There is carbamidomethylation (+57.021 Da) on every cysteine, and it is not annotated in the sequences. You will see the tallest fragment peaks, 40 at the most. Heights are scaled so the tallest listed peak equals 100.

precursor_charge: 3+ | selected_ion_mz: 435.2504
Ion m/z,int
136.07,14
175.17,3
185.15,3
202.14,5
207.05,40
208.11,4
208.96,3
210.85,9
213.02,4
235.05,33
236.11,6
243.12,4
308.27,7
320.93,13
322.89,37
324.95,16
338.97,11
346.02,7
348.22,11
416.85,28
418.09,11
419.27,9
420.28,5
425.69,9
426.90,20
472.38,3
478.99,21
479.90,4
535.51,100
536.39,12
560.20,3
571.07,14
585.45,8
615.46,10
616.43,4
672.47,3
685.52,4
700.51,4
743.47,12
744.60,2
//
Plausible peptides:
* YALVLEPTNKR, 0.99
Monoisotopic mass: 1302.7296 Da; Cleavages seen: 6 of 10; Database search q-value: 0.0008; Precursor neutral mass: 1302.729 Da; Order not shown by the fragments: V4-L5, P7-K10
Peak annotations:
* 175.17 = y1 +R
* 615.46 = y5
* 308.27 = y5++
* 478.99 = y8++ +VLE
* 535.51 = y9++ +L
* 571.07 = y10++ +A
* 235.05 = b2 +YA
* 348.22 = b3 +L
* 560.20 = b5 +VL
* 207.05 = a2
* 136.07 = imm(Y)
* 616.43 = y5 13C

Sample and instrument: Sample organism: Populus tremula x Populus alba. Recorded for this sample: strain: INRA 717-1B4; material: leaf; extract: chitin bead affinity pull-down, SDS-PAGE gel slice in-gel tryptic digest. The protein sample was treated with trypsin for digestion. Instrument used: LTQ Orbitrap Velos. Fragment m/z values are accurate only to about 0.5.